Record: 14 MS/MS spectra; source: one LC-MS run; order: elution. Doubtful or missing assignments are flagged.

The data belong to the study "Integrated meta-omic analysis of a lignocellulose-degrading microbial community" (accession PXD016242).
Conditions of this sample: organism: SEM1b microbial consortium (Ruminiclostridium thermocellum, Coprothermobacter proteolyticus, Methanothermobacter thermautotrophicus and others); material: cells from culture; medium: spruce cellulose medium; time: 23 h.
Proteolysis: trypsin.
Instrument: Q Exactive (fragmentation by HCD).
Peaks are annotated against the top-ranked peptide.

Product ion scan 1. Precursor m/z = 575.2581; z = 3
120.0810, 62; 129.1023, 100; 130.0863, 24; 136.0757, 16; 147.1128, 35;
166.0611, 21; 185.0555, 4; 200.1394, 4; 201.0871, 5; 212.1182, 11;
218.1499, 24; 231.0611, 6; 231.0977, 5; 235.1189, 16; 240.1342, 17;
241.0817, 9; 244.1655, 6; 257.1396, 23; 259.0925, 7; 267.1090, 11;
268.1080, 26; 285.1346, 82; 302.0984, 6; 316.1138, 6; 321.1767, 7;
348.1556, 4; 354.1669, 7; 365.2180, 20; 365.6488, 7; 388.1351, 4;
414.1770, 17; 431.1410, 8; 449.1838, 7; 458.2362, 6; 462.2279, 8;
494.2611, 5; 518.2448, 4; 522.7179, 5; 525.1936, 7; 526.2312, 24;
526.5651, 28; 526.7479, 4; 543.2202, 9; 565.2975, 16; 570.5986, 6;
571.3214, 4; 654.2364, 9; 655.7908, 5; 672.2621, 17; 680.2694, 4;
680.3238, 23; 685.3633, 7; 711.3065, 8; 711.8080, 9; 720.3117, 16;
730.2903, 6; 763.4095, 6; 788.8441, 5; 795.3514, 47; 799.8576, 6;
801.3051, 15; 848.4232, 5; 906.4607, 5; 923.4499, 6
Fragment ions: Imm-F 120.0810 | y1-H2O 129.1023 | y1-NH3 130.0863 | y1 147.1128 | y2-H2O 200.1394 | internal AE 201.0871 | y2 218.1499 | internal N(deam)D 231.0611 | internal EE-CO 231.0977 | internal EE-H2O 241.0817 | a2 257.1396 | internal EE 259.0925 | internal HE 267.1090 | b2 285.1346 | internal N(deam)DA 302.0984 | internal DAE 316.1138 | internal AEF 348.1556 | y3 365.2180 | internal EEE 388.1351 | b3 414.1770 | internal N(deam)DAE 431.1410 | y8^2 462.2279 | y4 494.2611 | b8^2 522.7179 | internal HEEE 525.1936 | y13^3 526.2312 | y13^3 13C 526.5651 | y9^2 526.7479 | b4 543.2202 | y5 565.2975 | y11^2 655.7908 | b5 672.2621 | b11^2 680.2694 | y6 680.3238 | y12-H2O^2 711.3065 | y12-H2O^2 13C 711.8080 | y12^2 720.3117 | y13^2 788.8441 | y7 795.3514 | b6 801.3051 | y8 923.4499
Hits:
- FHEEEEKN(deam)DAEFAK 99%

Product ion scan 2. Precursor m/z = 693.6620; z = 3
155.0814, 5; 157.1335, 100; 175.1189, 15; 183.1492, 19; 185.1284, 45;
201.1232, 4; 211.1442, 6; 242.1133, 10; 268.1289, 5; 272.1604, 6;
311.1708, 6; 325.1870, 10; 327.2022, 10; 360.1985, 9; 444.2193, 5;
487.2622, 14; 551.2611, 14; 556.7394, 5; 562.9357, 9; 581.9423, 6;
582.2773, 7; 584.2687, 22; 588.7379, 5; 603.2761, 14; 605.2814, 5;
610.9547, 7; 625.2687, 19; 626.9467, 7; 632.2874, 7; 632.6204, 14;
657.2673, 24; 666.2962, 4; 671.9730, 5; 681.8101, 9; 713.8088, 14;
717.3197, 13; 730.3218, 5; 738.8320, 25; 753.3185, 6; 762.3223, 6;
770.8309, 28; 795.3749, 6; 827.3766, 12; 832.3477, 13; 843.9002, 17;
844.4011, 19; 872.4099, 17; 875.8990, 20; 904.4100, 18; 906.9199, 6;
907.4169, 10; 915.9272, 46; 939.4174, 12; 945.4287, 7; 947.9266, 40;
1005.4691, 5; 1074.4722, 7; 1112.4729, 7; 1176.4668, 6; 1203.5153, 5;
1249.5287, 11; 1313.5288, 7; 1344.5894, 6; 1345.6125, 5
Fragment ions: internal GP 155.0814 | a2 157.1335 | y1 175.1189 | internal PI-CO 183.1492 | b2 185.1284 | internal LS 201.1232 | internal PI 211.1442 | internal SGP 242.1133 | b3 272.1604 | b4-H2O 311.1708 | internal PIN 325.1870 | y5-CH4SO 487.2622 | y5 551.2611 | y10-CH4SO^2 556.7394 | y10^2 588.7379 | y16^3 603.2761 | y11-CH4SO^2 625.2687 | y17^3 632.2874 | y17^3 13C 632.6204 | y11^2 657.2673 | y12-CH4SO^2 681.8101 | y12^2 713.8088 | y13-CH4SO^2 738.8320 | y7 753.3185 | y13-NH3^2 762.3223 | y13^2 770.8309 | y14-CH4SO^2 795.3749 | y14^2 827.3766 | y15-CH4SO^2 843.9002 | y15-CH4SO^2 13C 844.4011 | y16-CH4SO^2 872.4099 | y15^2 875.8990 | y16^2 904.4100 | y17-CH4SO^2 915.9272 | y17-NH3^2 939.4174 | y17^2 947.9266 | y10-CH4SO 1112.4729 | y10 1176.4668 | y11-CH4SO 1249.5287 | y11 1313.5288
Hits:
- ALSGPINIHNDH(cam)SDTM(ox)GAR 65%
- ALSGPINIHND(cam)HSDTM(ox)GAR 10%
The doubt is over which residue is modified.

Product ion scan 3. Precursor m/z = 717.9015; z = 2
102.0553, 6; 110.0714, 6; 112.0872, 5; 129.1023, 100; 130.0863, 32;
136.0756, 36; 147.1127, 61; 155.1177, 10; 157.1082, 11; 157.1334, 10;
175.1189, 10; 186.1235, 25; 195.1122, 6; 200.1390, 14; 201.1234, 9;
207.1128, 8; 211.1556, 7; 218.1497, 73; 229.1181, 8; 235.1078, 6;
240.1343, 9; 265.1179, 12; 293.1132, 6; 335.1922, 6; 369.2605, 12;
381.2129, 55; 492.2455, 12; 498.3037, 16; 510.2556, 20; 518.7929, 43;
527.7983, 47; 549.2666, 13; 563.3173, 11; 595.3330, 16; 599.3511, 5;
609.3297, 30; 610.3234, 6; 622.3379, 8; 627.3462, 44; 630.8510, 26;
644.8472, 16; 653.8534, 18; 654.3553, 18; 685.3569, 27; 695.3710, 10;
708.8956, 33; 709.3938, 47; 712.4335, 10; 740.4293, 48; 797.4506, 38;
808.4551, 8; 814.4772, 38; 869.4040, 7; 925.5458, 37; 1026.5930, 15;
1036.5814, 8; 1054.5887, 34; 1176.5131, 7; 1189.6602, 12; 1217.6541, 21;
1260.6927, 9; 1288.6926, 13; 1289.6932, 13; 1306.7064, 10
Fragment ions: -
Hits: no peptide assigned

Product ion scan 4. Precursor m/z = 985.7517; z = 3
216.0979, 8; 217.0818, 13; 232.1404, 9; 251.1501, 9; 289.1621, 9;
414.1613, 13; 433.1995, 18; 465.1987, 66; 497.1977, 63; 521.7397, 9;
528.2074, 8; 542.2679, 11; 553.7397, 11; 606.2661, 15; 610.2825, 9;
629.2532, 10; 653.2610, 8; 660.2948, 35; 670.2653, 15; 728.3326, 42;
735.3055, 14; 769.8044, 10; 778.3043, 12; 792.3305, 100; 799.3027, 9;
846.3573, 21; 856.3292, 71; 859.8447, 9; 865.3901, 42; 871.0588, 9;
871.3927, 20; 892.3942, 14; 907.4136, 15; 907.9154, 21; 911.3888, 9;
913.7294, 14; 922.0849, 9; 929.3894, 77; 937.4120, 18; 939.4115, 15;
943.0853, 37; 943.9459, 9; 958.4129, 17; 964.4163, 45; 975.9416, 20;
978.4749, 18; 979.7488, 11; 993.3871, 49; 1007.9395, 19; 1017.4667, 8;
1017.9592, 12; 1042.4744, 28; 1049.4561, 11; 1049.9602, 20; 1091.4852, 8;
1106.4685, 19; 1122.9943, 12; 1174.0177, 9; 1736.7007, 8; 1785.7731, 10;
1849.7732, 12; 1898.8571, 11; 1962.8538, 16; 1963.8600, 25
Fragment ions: internal GGT 216.0979 | b2 217.0818 | y2 232.1404 | b5-H2O 414.1613 | y9^2 497.1977 | b6-H2O 528.2074 | y10^2 553.7397 | y11^2 610.2825 | b7-H2O 629.2532 | b13-H2O^2 653.2610 | y6 670.2653 | b15-H2O^2 778.3043 | y7 799.3027 | y8 856.3292 | b16-H2O^2 859.8447 | y25^3 913.7294 | y17^2 939.4115 | parent-CH4SO^3 964.4163 | parent-H2O^3 979.7488 | y9 993.3871 | y18^2 1007.9395 | y10 1106.4685 | b16 1736.7007 | b17-CH4SO 1785.7731 | b17 1849.7732 | b18-CH4SO 1898.8571 | b18 1962.8538 | b18 13C 1963.8600
Hits:
- TDGGTNTFM(ox)HGSTYSYLLHGEGM(diox)SMGR 20%
- TDGGTNTFM(ox)HGSTYSYLLHGEGMSM(diox)GR 20%
The doubt is over which residue is modified.

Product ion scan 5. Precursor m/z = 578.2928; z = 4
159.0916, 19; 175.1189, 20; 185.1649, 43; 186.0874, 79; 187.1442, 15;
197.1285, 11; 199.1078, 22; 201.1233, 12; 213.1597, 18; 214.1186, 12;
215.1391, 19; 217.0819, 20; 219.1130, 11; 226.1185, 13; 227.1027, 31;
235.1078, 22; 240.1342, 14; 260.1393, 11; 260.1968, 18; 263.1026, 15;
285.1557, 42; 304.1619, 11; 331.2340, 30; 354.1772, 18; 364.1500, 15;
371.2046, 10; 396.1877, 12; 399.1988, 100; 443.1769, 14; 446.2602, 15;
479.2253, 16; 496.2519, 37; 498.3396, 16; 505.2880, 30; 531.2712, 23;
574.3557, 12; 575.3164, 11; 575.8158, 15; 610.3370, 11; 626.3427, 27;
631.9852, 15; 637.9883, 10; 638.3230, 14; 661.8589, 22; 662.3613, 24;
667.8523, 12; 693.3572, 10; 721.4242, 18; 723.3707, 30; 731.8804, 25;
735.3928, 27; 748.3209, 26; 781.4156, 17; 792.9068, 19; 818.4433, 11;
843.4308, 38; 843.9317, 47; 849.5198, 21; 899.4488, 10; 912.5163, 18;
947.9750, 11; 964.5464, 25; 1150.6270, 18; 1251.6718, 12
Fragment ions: Imm-W 159.0916 | b2 186.0874 | internal PE-CO 199.1078 | internal VN 214.1186 | internal TD 217.0819 | internal FA 219.1130 | internal PE 227.1027 | internal DF-CO 235.1078 | y2 260.1968 | internal DF 263.1026 | b3 285.1557 | y3 331.2340 | internal TDF 364.1500 | a4 371.2046 | b4 399.1988 | internal PETD 443.1769 | y4 446.2602 | b5-NH3 479.2253 | b5 496.2519 | y5 574.3557 | y9^2 575.8158 | y10^2 626.3427 | y16^3 637.9883 | y16^3 13C 638.3230 | y11^2 661.8589 | y11^2 13C 662.3613 | y6 721.4242 | y12^2 735.3928 | y13^2 792.9068 | y14^2 843.4308 | y14^2 13C 843.9317 | y7 849.5198 | y8 964.5464 | y9 1150.6270 | y10 1251.6718
Hits:
- (cam)-AGVNPETDFATWDKFKDALK 75%

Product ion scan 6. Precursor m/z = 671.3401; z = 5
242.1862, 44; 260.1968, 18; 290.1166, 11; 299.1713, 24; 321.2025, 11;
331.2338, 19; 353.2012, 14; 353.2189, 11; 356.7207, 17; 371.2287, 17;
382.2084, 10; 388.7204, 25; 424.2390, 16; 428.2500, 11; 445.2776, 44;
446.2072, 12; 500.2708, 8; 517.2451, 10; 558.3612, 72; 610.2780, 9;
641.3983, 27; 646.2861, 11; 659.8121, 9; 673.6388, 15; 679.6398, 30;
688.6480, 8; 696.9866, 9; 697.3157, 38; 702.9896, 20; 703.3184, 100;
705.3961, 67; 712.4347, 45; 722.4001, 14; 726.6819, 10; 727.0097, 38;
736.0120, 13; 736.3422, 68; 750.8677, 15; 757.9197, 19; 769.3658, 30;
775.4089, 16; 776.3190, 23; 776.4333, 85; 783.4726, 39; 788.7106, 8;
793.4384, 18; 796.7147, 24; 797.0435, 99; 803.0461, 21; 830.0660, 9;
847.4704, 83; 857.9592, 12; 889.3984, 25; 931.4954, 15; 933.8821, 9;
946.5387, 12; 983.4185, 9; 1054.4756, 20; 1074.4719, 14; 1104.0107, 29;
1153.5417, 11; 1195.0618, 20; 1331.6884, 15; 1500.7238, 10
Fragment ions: -
Hits: no confident match

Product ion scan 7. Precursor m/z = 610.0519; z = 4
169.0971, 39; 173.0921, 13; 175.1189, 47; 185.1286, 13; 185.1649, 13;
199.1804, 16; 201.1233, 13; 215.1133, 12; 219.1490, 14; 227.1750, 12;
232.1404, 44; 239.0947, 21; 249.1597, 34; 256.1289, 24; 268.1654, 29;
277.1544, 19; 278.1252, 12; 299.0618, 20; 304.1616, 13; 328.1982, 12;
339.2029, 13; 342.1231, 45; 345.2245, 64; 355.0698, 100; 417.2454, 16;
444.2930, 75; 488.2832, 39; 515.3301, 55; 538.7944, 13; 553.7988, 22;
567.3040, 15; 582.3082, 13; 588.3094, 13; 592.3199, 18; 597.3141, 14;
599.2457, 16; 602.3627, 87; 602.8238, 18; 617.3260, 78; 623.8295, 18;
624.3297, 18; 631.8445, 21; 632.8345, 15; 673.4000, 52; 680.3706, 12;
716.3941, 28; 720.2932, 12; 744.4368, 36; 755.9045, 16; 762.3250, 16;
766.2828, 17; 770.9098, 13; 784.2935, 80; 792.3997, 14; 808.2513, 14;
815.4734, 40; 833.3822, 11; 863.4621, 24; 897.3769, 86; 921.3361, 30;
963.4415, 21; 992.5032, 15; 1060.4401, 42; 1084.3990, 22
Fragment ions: -
Hits: unidentified

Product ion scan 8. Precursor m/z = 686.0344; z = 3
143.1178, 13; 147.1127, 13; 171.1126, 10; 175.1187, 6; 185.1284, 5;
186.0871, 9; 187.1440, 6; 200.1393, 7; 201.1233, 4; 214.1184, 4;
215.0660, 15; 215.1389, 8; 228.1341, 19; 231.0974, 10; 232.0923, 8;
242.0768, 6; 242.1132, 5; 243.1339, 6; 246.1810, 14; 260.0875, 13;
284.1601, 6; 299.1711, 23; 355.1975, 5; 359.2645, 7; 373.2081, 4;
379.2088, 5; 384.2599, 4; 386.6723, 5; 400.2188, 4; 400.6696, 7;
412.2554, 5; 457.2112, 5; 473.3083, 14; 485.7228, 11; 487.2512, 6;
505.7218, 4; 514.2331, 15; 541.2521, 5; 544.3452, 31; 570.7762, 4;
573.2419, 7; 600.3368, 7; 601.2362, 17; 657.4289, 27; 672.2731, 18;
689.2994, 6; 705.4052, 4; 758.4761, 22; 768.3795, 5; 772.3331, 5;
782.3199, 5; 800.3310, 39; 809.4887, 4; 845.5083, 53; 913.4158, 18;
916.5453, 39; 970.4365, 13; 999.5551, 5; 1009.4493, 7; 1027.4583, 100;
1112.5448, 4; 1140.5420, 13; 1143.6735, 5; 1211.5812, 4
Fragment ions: internal LG-CO 143.1178 | y1 147.1127 | internal LG 171.1126 | internal LA 185.1284 | internal AN 186.0871 | internal TL-CO 187.1440 | internal NI-CO 200.1393 | internal TL 215.1389 | internal NI 228.1341 | a2 232.0923 | b2-H2O 242.0768 | y2 246.1810 | b2 260.0875 | internal QLG 299.1711 | y3 359.2645 | internal LAST 373.2081 | internal TLAN 400.2188 | b7^2 400.6696 | internal LANI 412.2554 | b8^2 457.2112 | y4 473.3083 | b9^2 485.7228 | b10-NH3^2 505.7218 | b10^2 514.2331 | y5 544.3452 | b11^2 570.7762 | a5 573.2419 | b5 601.2362 | y6 657.4289 | b6 672.2731 | y7 758.4761 | a7 772.3331 | b7-H2O 782.3199 | b7 800.3310 | y8 845.5083 | b8 913.4158 | y9 916.5453 | b9 970.4365 | b10-H2O 1009.4493 | b10 1027.4583 | a11 1112.5448 | b11 1140.5420 | y12 1143.6735 | b12 1211.5812
Hits:
- (cam)-DSFGHAQLGGLASTLANIVK 60%
- D(cam)SFGHAQLGGLASTLANIVK 10%
The doubt is over which residue is modified.

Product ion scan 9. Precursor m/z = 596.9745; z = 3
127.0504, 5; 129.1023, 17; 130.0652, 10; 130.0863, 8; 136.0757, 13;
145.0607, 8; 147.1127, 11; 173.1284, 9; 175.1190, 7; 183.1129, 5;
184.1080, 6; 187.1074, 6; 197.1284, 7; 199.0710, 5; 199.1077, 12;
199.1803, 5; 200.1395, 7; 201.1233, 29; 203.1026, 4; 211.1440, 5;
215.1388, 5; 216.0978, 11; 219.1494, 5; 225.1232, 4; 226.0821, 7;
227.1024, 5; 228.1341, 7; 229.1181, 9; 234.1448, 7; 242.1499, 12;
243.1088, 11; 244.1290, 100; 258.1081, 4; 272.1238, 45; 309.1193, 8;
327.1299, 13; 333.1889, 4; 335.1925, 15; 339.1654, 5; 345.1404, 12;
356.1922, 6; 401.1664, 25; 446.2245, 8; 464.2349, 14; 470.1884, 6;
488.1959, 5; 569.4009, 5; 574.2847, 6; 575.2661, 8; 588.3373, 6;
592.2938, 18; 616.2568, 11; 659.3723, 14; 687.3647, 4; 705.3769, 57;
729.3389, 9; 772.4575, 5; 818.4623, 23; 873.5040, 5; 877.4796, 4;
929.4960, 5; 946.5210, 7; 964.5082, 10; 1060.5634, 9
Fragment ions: y1-H2O 129.1023 | y1-NH3 130.0863 | a1 145.0607 | y1 147.1127 | internal IN-CO 200.1395 | internal VE-CO 201.1233 | internal SQ 216.0978 | internal IN 228.1341 | internal VE 229.1181 | y2 234.1448 | internal QI 242.1499 | internal NQ 243.1088 | a2 244.1290 | internal QE 258.1081 | b2 272.1238 | internal ESQ-H2O 327.1299 | y3 335.1925 | internal ESQ 345.1404 | internal QIN 356.1922 | b3 401.1664 | y4-H2O 446.2245 | y4 464.2349 | b4-H2O 470.1884 | b4 488.1959 | y5-H2O 574.2847 | y5-NH3 575.2661 | y5 592.2938 | b5 616.2568 | y6-H2O 687.3647 | y6 705.3769 | b6 729.3389 | y7 818.4623 | y8-NH3 929.4960 | y8 946.5210 | y9 1060.5634
Hits:
- (cam)-DVESQINQILQETSK 65%
- D(cam)VESQINQILQETSK 5%
The doubt is over which residue is modified.

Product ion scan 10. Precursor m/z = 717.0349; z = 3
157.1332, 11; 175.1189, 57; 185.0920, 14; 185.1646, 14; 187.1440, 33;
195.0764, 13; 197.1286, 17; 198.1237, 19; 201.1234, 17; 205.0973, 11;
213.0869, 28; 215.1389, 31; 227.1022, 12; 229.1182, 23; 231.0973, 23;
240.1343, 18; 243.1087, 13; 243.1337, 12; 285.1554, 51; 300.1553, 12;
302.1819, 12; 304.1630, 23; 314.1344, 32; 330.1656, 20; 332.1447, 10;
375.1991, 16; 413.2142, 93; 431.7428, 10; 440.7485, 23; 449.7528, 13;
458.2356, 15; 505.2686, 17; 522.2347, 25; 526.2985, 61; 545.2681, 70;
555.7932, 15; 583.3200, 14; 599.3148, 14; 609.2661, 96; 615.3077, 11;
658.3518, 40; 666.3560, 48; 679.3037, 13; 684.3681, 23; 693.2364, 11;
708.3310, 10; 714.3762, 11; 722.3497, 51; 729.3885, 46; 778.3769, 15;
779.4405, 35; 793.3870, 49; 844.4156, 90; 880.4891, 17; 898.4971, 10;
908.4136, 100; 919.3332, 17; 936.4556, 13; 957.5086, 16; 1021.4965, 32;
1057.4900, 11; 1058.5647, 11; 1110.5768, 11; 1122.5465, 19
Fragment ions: y1 175.1189 | internal TL-CO 187.1440 | internal TL-H2O 197.1286 | internal IS 201.1234 | internal TE-H2O 213.0869 | internal TL 215.1389 | internal LD 229.1182 | internal TE 231.0973 | internal NQ 243.1087 | b2 285.1554 | internal LDA 300.1553 | y2 304.1630 | internal TET-H2O 314.1344 | internal TLD 330.1656 | internal TET 332.1447 | y3 375.1991 | b3 413.2142 | y4-CH4SO 458.2356 | y4 522.2347 | b4 526.2985 | y5-CH4SO 545.2681 | b5 583.3200 | y5 609.2661 | y6-CH4SO 658.3518 | b6-H2O 666.3560 | b6 684.3681 | y6 722.3497 | y7-CH4SO 729.3885 | b7-H2O 779.4405 | y7 793.3870 | y8-CH4SO 844.4156 | b8-H2O 880.4891 | b8 898.4971 | y8 908.4136 | y9 1021.4965 | b10-H2O 1110.5768 | y10 1122.5465
Hits:
- (cam)-LNQIGTLTETLDAISM(ox)AER 70%

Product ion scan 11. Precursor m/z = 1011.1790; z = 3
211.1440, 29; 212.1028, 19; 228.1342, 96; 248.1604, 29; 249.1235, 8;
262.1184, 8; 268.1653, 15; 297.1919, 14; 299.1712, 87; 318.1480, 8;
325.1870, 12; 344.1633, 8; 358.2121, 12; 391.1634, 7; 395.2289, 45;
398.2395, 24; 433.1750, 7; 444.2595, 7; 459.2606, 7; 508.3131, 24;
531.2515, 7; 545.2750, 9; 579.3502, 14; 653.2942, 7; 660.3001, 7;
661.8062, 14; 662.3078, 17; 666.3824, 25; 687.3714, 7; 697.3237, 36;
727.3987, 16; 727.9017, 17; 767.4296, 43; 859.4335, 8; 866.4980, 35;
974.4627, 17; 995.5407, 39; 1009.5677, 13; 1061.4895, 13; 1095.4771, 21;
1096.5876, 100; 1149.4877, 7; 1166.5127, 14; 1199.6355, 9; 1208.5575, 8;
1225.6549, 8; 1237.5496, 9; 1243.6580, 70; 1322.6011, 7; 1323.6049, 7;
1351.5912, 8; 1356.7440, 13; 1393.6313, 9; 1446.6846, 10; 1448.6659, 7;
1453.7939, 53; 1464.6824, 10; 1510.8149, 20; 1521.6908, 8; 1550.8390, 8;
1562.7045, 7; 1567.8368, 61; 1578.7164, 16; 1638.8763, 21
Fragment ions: internal PL 211.1440 | internal GGP 212.1028 | b2 228.1342 | y2 248.1604 | internal FT 249.1235 | internal FN 262.1184 | internal GPL 268.1653 | b3 299.1712 | internal AVM(ox) 318.1480 | internal GGPL 325.1870 | internal PLF 358.2121 | internal M(ox)DK 391.1634 | y3 395.2289 | b4 398.2395 | internal AVM(ox)D 433.1750 | internal PLFT 459.2606 | y4 508.3131 | b10^2 531.2515 | b5 545.2750 | y5 579.3502 | b12-NH3^2 653.2942 | b6 660.3001 | b12^2 661.8062 | b12^2 13C 662.3078 | y6 666.3824 | internal PLFTEV 687.3714 | b13^2 697.3237 | y13^2 727.3987 | y13^2 13C 727.9017 | y7 767.4296 | b8 859.4335 | y8 866.4980 | b9 974.4627 | y9 995.5407 | b10 1061.4895 | y10 1096.5876 | b11 1208.5575 | y11-H2O 1225.6549 | y11 1243.6580 | b12 1322.6011 | b12 13C 1323.6049 | y12 1356.7440 | b13 1393.6313 | y13 1453.7939 | b14 1464.6824 | y14 1510.8149 | b15 1521.6908 | y15 1567.8368 | b16 1578.7164 | y16 1638.8763
Hits:
- (cam)-AVAVM(ox)DKADSFNAAGGPLFTEVTSALFTK 70%

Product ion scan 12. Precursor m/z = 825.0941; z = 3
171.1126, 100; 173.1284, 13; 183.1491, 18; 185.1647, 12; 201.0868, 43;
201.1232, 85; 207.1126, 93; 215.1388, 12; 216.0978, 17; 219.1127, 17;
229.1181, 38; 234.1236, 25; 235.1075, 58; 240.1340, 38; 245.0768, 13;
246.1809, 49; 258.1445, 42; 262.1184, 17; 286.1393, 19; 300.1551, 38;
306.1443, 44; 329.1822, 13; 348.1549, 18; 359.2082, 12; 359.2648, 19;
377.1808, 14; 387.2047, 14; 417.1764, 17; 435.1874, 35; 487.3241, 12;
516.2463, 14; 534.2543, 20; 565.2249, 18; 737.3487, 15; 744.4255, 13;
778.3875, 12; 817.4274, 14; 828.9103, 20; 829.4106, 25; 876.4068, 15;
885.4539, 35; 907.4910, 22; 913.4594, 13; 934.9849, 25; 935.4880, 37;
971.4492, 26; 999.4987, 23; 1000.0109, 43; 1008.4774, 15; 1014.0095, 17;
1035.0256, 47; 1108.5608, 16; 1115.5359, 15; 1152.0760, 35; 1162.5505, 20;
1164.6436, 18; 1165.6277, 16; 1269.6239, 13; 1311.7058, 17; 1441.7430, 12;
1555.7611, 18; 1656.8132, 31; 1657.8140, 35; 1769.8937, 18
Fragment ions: b2 171.1126 | b3-H2O 240.1340 | y2 246.1809 | b3 258.1445 | internal AEV 300.1551 | internal SFA 306.1443 | internal FAE 348.1549 | y3 359.2648 | b4-H2O 387.2047 | internal SFAE 435.1874 | y4 487.3241 | internal EFKQ(deam) 534.2543 | y6 744.4255 | y12^2 778.3875 | y13^2 828.9103 | y13^2 13C 829.4106 | y14^2 885.4539 | y7 907.4910 | y15^2 934.9849 | y15^2 13C 935.4880 | y16^2 999.4987 | y17^2 1035.0256 | y18^2 1108.5608 | y19^2 1152.0760 | y10 1311.7058 | y12 1555.7611 | y13 1656.8132 | y13 13C 1657.8140 | y14 1769.8937
Hits:
- AVSFAEVLTDEFKQ(deam)YQQ(deam)QIVK 50%
- AVSFAEVLTDEFKQ(deam)YQ(deam)QQIVK 45%
The doubt is over which residue is modified.

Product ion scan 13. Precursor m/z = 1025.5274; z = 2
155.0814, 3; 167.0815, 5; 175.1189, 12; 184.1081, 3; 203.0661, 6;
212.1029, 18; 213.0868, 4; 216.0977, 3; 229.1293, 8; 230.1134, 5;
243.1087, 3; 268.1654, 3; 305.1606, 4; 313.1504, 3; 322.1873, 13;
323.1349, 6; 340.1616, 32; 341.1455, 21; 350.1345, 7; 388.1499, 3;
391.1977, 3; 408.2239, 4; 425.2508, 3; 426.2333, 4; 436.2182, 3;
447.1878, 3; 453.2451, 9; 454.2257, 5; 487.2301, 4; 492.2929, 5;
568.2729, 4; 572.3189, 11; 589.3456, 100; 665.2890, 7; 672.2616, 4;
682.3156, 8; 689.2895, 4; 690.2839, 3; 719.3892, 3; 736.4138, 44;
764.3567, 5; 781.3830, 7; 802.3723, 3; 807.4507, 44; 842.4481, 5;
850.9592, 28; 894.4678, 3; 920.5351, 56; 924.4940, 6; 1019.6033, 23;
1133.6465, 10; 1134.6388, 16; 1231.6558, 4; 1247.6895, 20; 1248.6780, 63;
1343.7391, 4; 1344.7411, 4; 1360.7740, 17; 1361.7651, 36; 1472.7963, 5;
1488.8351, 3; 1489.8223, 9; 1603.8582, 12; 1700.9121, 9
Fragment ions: internal PG 155.0814 | y1 175.1189 | internal PN-CO 184.1081 | b2 203.0661 | internal PN 212.1029 | internal NQ 243.1087 | internal PGI 268.1654 | y2-NH3 305.1606 | y2 322.1873 | internal PNQ 340.1616 | b3 350.1345 | b4 447.1878 | internal PNQI 453.2451 | internal FPNQ 487.2301 | y4 492.2929 | y5-NH3 572.3189 | y5 589.3456 | b6-NH3 672.2616 | internal PNQINN(deam) 682.3156 | b6 689.2895 | y6-NH3 719.3892 | y6 736.4138 | b7 802.3723 | y7 807.4507 | y15-NH3^2 842.4481 | y15^2 850.9592 | y8 920.5351 | y16^2 924.4940 | y9 1019.6033 | y10 1134.6388 | y11-NH3 1231.6558 | y11 1248.6780 | y12-NH3 1344.7411 | y12 1361.7651 | y13-NH3 1472.7963 | y13 1489.8223 | y14 1603.8582 | y15 1700.9121
Hits:
- SDFPNQINN(deam)VLAFPGIFR 70%
- SDFPNQIN(deam)NVLAFPGIFR 25%
The doubt is over which residue is modified.

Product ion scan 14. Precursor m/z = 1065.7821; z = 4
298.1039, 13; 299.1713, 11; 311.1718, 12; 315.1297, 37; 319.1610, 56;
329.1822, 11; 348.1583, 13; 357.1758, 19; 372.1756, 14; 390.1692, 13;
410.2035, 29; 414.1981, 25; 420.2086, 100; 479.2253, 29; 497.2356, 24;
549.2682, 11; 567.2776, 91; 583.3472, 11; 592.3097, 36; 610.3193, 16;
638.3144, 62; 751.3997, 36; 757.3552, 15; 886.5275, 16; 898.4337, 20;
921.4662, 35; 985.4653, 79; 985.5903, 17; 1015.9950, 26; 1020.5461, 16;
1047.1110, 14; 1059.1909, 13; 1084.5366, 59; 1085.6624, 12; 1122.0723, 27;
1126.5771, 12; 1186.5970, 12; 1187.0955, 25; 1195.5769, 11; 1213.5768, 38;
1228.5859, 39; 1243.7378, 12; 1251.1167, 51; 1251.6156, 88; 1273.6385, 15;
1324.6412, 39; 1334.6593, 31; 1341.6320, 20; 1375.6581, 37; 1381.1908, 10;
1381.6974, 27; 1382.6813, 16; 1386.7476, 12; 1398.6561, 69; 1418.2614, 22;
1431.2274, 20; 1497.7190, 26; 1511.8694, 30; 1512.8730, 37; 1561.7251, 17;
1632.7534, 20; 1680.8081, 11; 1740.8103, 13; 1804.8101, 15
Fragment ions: b3 299.1713 | internal QSI-H2O 311.1718 | internal GQE 315.1297 | y3 319.1610 | internal QSI 329.1822 | internal SM(ox)L 348.1583 | internal QEV 357.1758 | internal IEE 372.1756 | b4-NH3 410.2035 | internal VGQE 414.1981 | y4 420.2086 | b5-NH3 497.2356 | y5-H2O 549.2682 | y5 567.2776 | b6-NH3 610.3193 | y6 638.3144 | y7 751.3997 | y8 898.4337 | b25^3 921.4662 | y9 985.4653 | b29^3 1059.1909 | y10 1084.5366 | b22^2 1187.0955 | y11-H2O 1195.5769 | y11 1213.5768 | b23^2 1251.6156 | y13-CH4SO 1334.6593 | y12 1341.6320 | b25^2 1381.6974 | y13 1398.6561 | b26^2 1431.2274 | y14 1497.7190
Hits:
- QAVQSIMEDKVFGEAGNKVVIEEFLVGQEVSM(ox)LAFTDGK with an M+1 precursor 60%
- QAVQSIMEDKVFGEAGN(deam)KVVIEEFLVGQEVSM(ox)LAFTDGK 25%
Deamidation and a 13C precursor both add about 1 Da.